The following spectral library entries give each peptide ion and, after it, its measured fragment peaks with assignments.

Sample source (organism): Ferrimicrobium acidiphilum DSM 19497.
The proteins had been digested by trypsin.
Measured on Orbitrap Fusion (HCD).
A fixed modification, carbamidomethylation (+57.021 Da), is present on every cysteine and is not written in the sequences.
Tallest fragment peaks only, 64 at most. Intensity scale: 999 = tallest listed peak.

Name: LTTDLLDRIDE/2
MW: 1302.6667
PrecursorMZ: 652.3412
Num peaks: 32
136.076 147
147.113 127
170.200 101
173.388 999
173.407 446
179.502 120
187.145 145 a2+
280.162 134
361.403 131
378.294 140
391.756 126
406.270 137
431.212 127 b4+
466.241 127
494.240 369
512.155 121
546.290 317
647.306 171 y5+
705.334 647
760.386 424 y6+
761.413 175
864.321 142
873.470 279 y7+
903.444 239
944.486 195
988.505 254 y8+
1008.498 162
1009.499 200
1015.452 146
1089.551 477 y9+
1090.527 170
1190.600 173 y10+
Estimated confidence: very strong

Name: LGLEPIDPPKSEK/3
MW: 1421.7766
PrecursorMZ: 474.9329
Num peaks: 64
129.102 19 y1-H2O+
130.086 13 y1-NH3+
143.118 139 a2+
147.113 30 y1+
171.113 196 b2+
173.388 23
183.149 165 int PI-CO
201.124 11 int ID-CO
209.092 18 int EP-H2O
211.144 79 int PI
215.139 72 int LE-CO
226.156 12 int PK
227.103 11 int EP
229.118 37 int ID
239.176 19
243.134 76 int LE
284.197 75 b3+
294.181 19
294.671 12 y5++
298.193 11
300.156 70 int GLE
323.208 23 int PPK
326.172 291 int PID
334.193 30 y6-H2O++
337.521 11
343.198 291 y6++
363.188 36 y3+
385.245 40 a4+
391.198 21
397.208 13 int GLEP
400.713 26 y7++
413.240 60 b4+
437.203 93
455.216 19 int EPID
457.257 11 y8++
457.755 16
491.284 17 y4+
496.776 29 y9-H2O++
505.781 816 y9++
510.293 31 b5+
521.280 11
539.283 36 int PPKSE
557.294 41
561.297 164 y10-H2O++
570.306 67 y10++
588.336 121 y5+
607.302 13
625.321 31
626.842 18 y11++
646.355 14 y12-H2O++
655.354 145 y12++
667.378 62 y6-H2O+
685.389 999 y6+
698.455 17
720.381 16
738.406 28 b7+
782.404 28 y7-H2O+
800.415 253 y7+
864.446 20
882.467 13
913.500 56 y8+
1010.550 244 y9+
1139.586 12 y10+
1140.601 13
Estimated confidence: very strong

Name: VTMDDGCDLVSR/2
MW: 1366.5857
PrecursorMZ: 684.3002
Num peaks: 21
139.359 186
140.781 147
173.128 278 a2+
173.386 842
173.405 660
199.320 194
205.591 210
207.534 186
262.151 215 y2+
397.846 213
515.368 259
649.625 286
678.361 283
806.387 556 y7+
879.438 558
880.441 821
921.411 572 y8+
993.529 440
1036.445 999 y9+
1167.475 897 y10+
1268.537 258 y11+
Estimated confidence: very strong